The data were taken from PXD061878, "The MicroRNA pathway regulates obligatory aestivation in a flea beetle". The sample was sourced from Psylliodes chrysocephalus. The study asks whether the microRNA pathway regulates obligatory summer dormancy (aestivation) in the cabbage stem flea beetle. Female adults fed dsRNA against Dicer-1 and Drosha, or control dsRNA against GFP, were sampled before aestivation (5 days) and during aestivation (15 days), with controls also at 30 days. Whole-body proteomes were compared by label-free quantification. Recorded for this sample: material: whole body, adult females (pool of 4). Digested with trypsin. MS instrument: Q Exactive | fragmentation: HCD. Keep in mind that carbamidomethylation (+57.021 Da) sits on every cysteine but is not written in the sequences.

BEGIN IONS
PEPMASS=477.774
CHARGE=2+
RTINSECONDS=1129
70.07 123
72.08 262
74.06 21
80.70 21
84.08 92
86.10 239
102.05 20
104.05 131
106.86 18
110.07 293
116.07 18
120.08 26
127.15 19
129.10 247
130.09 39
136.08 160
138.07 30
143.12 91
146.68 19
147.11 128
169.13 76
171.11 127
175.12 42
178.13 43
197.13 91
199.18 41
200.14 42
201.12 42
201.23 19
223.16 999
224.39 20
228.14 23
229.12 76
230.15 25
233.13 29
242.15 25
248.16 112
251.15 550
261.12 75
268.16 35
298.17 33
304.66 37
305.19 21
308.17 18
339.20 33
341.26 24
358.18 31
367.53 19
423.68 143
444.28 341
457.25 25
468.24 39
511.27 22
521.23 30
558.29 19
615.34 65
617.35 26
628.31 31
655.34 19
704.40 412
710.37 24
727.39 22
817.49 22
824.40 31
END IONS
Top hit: HIPYPVTK (99%)
Modified residues: none; Formula: C46H71N11O11; Matched intensity: 75%; Bonds covered: 6 of 7; Protein: Uncharacterized protein (PSYICH_LOCUS12090, A0A9P0D1D2); Location: 122-129; Taxon: Psylliodes chrysocephalus; Order not shown by the fragments: P3-Y4
Fragment assignments: y1 at 147.11, y2 at 248.16, y4 at 444.28, y6 at 704.40, y7 at 817.49, b2 at 251.15, b4 at 511.27, b5^2 at 304.66, y1-18 at 129.10, y1-17 at 130.09, y2-18 at 230.15, a2 at 223.16, internal PV-28 at 169.13, internal PV at 197.13, internal VT at 201.12, internal PY at 261.12, internal PVT at 298.17, internal PYP at 358.18, internal PYPV at 457.25, Imm-P at 70.07, Imm-V at 72.08, Imm-T at 74.06, Imm-K-17 at 84.08, Imm-L/I at 86.10, Imm-H at 110.07, Imm-Y at 136.08